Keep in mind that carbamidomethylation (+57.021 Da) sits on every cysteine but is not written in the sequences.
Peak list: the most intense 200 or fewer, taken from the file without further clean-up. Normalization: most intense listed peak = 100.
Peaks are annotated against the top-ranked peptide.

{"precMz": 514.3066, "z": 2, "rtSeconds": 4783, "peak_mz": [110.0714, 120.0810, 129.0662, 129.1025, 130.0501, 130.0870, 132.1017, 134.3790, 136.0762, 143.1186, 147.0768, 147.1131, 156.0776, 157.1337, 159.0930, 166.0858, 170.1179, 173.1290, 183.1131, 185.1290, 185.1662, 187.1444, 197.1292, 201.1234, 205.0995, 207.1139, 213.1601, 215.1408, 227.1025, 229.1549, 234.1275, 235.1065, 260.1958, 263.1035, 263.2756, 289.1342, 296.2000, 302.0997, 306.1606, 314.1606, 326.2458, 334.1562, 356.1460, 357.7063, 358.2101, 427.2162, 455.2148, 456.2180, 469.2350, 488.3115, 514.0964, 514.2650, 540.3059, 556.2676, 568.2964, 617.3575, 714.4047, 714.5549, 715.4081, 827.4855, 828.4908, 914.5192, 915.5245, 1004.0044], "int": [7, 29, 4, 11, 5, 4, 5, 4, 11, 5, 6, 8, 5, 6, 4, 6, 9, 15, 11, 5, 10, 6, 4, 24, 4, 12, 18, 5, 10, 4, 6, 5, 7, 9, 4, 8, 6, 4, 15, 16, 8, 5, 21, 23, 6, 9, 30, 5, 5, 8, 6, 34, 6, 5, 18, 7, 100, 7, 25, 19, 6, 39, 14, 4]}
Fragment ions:
  147.1131 y1
  260.1958 y2
  488.3115 y4
  617.3575 y5
  714.4047 y6
  357.7063 y6^2
  827.4855 y7
  914.5192 y8
  201.1234 b2
  540.3059 b5
  129.1025 y1-H2O
  130.0870 y1-NH3
  183.1131 b2-H2O
  296.2000 b3-H2O
  173.1290 a2
  185.1662 internal VI-CO
  213.1601 internal VI
  227.1025 internal PE
  356.1460 internal PEE
  427.2162 internal SLPE
  455.2148 internal PEEV
  568.2964 internal PEEVI
  358.2101 y6^2+i
  456.2180 internal PEEV+i
  715.4081 y6+i
  828.4908 y7+i
  915.5245 y8+i
Best match: ISLPEEVIK (confidence 99%)
Elemental formula: C47H82N10O15 | Intensity explained: 62% | Bonds covered: 7 of 8 | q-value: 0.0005 | Protein: Fatty acid-binding protein 10-A, liver basic (fabp10a, Q9I8L5) | Position in protein: 22-30 | Precursor neutral mass: 1026.599 Da | Termini: one end was not made by the enzyme | Residues whose order the peaks leave open: E6-V7

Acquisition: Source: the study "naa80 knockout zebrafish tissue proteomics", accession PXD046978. Source species: Danio rerio. Experimental condition: material: gut; genotype: wild type. Peptides were generated by digestion with trypsin. Fragmentation by HCD; spectra measured on Orbitrap Exploris 480.